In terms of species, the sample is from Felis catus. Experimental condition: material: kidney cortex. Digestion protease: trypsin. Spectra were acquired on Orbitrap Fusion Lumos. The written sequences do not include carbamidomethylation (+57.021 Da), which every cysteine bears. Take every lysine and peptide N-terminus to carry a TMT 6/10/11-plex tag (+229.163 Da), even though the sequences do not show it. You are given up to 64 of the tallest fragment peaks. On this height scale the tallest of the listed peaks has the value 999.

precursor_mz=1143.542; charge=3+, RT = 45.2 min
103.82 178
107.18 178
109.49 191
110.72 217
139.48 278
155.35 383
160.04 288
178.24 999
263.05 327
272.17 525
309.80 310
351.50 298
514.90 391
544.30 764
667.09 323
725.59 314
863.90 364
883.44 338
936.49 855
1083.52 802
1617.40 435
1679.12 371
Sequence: AQDGPGQAEPPAATEAQGAGSENEPQAAAPEPR (low)
Interpreted peaks: y2 at 272.17, y9 at 936.49, b3 at 544.30, b9 at 1083.52